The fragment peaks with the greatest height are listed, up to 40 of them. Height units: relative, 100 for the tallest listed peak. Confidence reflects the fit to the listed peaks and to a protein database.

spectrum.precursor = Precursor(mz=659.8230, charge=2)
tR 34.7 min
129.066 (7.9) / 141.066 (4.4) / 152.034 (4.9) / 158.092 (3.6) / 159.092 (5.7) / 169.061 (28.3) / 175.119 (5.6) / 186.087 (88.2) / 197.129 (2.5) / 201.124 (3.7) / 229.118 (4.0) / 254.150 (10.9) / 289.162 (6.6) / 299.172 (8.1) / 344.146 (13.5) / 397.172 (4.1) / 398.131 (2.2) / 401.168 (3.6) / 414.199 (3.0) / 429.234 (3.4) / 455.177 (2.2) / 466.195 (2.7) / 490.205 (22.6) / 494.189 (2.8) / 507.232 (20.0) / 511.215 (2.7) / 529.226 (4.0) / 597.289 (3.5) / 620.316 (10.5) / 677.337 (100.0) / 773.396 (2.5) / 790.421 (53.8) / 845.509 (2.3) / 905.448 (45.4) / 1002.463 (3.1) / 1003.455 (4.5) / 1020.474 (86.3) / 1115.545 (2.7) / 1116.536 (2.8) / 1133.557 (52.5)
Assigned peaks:
175.12 y1 +R
289.16 y2 +N
507.23 y3 +W[Dioxidation]
620.32 y4 +I
677.34 y5 +G
790.42 y6 +I
905.45 y7 +D
1020.47 y8 +D
1133.56 y9 +I
186.09 b2 +GQ
299.17 b3 +I
414.20 b4 +D
529.23 b5 +D
490.21 y3-17
773.40 y6-17
1002.46 y8-18
1003.46 y8-17
1115.55 y9-18
1116.54 y9-17
169.06 b2-17
397.17 b4-17
511.22 b5-18
158.09 a2
201.12 internal ID-28
229.12 internal ID
344.15 internal IDD
401.17 internal DDIG
159.09 imm(W)
Top candidate: GQIDDIGIW[Dioxidation]NR
Certainty: 0.90
Modifications: dioxidation on W9; Monoisotopic mass: 1317.6313 Da; Precursor error: +0.1 ppm; Explained intensity: 92%; Bond coverage: 9 of 10; Protein: Regulator of chromosome condensation, RCC1 (Fjoh_1189, A5FKP6); Position in protein: 788-798; Protein's organism: Flavobacterium johnsoniae; Measured neutral mass: 1317.631 Da; Stretches of unproven order: G1-Q2

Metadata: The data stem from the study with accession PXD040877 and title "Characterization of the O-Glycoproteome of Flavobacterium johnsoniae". The sample was obtained from Flavobacterium johnsoniae UW101. Conditions of this sample: strain: UW101; extract: SDS-PAGE gel bands, trypsin digest. Protein digestion was performed with trypsin. Acquisition instrument: Orbitrap Fusion Lumos.